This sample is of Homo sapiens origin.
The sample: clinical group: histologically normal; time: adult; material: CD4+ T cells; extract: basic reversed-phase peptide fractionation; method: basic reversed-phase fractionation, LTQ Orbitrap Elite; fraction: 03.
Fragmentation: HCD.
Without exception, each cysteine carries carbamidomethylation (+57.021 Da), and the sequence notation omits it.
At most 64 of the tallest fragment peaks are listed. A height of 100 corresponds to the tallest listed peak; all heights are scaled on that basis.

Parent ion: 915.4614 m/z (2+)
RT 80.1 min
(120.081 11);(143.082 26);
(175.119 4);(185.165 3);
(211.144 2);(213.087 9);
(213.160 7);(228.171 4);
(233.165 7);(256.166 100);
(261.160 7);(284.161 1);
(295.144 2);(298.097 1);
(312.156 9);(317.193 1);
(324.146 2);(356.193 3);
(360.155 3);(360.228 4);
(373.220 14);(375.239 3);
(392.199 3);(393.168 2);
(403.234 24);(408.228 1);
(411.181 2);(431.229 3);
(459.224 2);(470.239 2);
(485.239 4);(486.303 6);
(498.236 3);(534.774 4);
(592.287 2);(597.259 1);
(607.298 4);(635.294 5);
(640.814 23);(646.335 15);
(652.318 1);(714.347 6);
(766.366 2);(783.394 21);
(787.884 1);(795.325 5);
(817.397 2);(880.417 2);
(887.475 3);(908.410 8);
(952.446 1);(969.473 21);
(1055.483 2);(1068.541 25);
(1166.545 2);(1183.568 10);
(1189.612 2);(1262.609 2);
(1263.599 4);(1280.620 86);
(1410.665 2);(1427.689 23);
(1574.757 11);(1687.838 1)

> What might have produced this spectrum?
[+43.0058]-VLFFPDVWHCLPTR [high]

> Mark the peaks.
m/z 120.081: immonium F
m/z 143.082: b1
m/z 175.119: y1
m/z 211.144: int. LP
m/z 213.087: int. PD
m/z 228.171: a2
m/z 233.165: int. LF-CO
m/z 256.166: b2
m/z 261.160: int. LF
m/z 295.144: int. FF
m/z 298.097: int. HC
m/z 312.156: int. PDV
m/z 324.146: int. WH
m/z 356.193: y3-NH3
m/z 360.155: int. FPD
m/z 373.220: y3
m/z 375.239: a3
m/z 392.199: int. FFP
m/z 403.234: b3
m/z 408.228: int. LFF
m/z 411.181: int. HCL
m/z 459.224: int. FPDV
m/z 485.239: y7++
m/z 486.303: y4
m/z 498.236: int. PDVW
m/z 534.774: y8++
m/z 592.287: y9++
m/z 597.259: int. WHCL
m/z 635.294: int. PDVWH
m/z 640.814: y10++
m/z 646.335: y5
m/z 714.347: y11++
m/z 766.366: y6-NH3
m/z 783.394: y6
m/z 787.884: y12++
m/z 795.325: int. PDVWHC
m/z 952.446: y7-NH3
m/z 969.473: y7
m/z 1068.541: y8
m/z 1166.545: y9-NH3
m/z 1183.568: y9
m/z 1262.609: y10-H2O
m/z 1263.599: y10-NH3
m/z 1280.620: y10
m/z 1410.665: y11-NH3
m/z 1427.689: y11
m/z 1574.757: y12
m/z 1687.838: y13

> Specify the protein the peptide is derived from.
Cell division cycle and apoptosis regulator protein 1 (CCAR1, Q8IX12), residues 570 to 583.

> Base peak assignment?
The m/z 256.166 peak is b2, meaning the first 2 residues (VL), charge 1+.